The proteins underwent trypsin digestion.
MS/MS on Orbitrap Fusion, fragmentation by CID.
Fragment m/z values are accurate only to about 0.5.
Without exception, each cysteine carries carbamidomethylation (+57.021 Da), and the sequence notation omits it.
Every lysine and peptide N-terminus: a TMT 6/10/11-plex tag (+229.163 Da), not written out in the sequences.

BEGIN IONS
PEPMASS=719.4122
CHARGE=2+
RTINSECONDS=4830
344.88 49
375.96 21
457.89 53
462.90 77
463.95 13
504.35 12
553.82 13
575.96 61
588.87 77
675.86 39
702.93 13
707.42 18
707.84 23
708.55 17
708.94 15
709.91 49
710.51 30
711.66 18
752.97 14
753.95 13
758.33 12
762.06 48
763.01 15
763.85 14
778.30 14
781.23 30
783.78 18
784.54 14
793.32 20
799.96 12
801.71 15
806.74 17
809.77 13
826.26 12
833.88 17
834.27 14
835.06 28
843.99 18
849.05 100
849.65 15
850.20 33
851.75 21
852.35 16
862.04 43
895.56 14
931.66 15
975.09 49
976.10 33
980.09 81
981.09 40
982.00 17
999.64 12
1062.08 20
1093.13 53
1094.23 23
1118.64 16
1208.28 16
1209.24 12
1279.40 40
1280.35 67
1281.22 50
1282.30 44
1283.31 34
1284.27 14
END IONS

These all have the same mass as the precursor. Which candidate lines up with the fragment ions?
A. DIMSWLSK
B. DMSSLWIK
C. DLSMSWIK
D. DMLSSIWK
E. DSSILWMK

A, peptide DIMSWLSK.

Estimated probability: 0.98
Peaks accounted for: {"y1+": 375.96, "y2+": 462.90, "y3+": 575.96, "y4+": 762.06, "y5+": 849.05, "y6+": 980.09, "y7+": 1093.13, "b1+": 344.88, "b2+": 457.89, "b3+": 588.87, "b4+": 675.86, "b5+": 862.04, "b6+": 975.09, "b7+": 1062.08, "b5-H2O+": 843.99, "p-H2O++": 709.91, "y2+ 13C": 463.95, "y4+ 13C": 763.01, "b6+ 13C": 976.10, "y6+ 13C": 981.09, "y7+ 13C": 1094.23}